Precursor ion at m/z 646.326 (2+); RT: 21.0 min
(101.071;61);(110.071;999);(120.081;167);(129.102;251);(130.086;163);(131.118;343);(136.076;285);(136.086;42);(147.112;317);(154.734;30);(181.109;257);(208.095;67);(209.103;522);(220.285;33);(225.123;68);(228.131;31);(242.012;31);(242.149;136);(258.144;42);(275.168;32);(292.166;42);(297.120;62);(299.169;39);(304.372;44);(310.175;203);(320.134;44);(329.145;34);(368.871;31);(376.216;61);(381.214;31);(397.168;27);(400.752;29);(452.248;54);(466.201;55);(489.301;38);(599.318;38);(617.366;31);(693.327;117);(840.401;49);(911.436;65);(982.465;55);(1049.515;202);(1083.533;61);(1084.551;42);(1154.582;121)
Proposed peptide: HAEQVQFAAYK
Reliability: 99%
Modified residues: none; Calculated monoisotopic mass: 1290.6357 Da; Share of listed intensity explained: 73%; Bonds covered: 8 of 10; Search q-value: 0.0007; Neutral mass: 1290.637 Da
Assignments: 147.112 y1, 310.175 y2, 381.214 y3, 452.248 y4, 599.318 y5, 1083.533 y9, 1154.582 y10, 209.103 b2, 466.201 b4, 693.327 b6, 840.401 b7, 911.436 b8, 982.465 b9, 129.102 y1-H2O, 130.086 y1-NH3, 292.166 y2-H2O, 320.134 b3-H2O, 181.109 a2, 329.145 internal-AEQ, 101.071 immonium Q, 110.071 immonium H, 120.081 immonium F, 136.076 immonium Y

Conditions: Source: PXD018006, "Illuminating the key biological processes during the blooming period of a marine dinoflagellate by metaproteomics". Species of origin: Prorocentrum donghaiense. Enzyme used for proteolysis: trypsin. Fragmentation: HCD; instrument: Q Exactive HF.